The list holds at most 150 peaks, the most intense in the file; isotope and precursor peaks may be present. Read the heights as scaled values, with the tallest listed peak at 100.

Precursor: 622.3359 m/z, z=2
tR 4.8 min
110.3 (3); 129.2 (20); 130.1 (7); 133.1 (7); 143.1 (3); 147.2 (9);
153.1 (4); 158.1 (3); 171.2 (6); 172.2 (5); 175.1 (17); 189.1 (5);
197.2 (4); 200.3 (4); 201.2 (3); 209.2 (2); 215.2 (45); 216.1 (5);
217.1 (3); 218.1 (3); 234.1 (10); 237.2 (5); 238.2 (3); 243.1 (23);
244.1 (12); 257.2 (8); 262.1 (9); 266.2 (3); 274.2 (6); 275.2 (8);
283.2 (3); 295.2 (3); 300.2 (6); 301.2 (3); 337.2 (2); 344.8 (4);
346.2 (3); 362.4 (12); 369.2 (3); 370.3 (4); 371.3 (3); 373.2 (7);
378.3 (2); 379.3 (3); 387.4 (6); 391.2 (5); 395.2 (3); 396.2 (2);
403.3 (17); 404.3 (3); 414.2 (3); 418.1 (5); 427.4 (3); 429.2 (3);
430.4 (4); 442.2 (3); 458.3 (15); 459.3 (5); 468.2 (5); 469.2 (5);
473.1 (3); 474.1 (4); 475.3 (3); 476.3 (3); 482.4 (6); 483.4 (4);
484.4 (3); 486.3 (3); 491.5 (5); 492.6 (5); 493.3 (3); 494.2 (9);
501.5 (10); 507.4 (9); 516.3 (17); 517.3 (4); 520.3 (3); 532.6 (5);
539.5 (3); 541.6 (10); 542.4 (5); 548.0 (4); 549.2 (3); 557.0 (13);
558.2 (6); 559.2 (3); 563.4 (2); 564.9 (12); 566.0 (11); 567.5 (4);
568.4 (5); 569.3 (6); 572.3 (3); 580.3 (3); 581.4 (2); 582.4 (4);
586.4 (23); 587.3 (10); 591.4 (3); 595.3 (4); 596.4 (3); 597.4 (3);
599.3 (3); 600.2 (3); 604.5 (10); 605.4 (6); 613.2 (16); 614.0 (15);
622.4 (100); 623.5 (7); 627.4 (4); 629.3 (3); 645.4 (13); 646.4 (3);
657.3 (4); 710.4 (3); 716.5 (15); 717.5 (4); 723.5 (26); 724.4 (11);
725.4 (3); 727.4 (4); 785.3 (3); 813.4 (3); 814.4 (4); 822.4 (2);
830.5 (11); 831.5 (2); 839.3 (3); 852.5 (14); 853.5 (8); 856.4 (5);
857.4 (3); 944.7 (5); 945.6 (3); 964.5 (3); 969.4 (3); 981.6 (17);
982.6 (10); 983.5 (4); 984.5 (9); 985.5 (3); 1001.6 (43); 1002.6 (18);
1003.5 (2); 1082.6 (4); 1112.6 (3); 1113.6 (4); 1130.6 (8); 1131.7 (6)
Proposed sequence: LEGNNAELGAKK (confident)
Modified residues: none | Mass error: +0.3 ppm | Backbone bonds with an ion: 11 of 11 | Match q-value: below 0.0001 | Organism: Escherichia coli | Precursor neutral mass: 1242.657 Da | Stretches of unproven order: none
What each peak is:
147.2 → y1
275.2 → y2
346.2 → y3
403.3 → y4
516.3 → y5
645.4 → y6
716.5 → y7
830.5 → y8
944.7 → y9
1001.6 → y10
501.5 → y10 2+
1130.6 → y11
243.1 → b2
300.2 → b3
414.2 → b4
599.3 → b6
969.4 → b10
129.2 → y1-H2O
627.4 → y6-H2O
984.5 → y10-NH3
1112.6 → y11-H2O
710.4 → b7-H2O
215.2 → a2
613.2 → p-H2O 2+
404.3 → y4 13C
517.3 → y5 13C
646.4 → y6 13C
717.5 → y7 13C
831.5 → y8 13C
945.6 → y9 13C
985.5 → y10-NH3 13C
1002.6 → y10 13C
1131.7 → y11 13C

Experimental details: This sample is of Escherichia coli origin. Enzymatic digestion was performed using trypsin. Fragmentation: HCD; instrument: Orbitrap Fusion Lumos. Fragment m/z values are accurate only to about 0.5.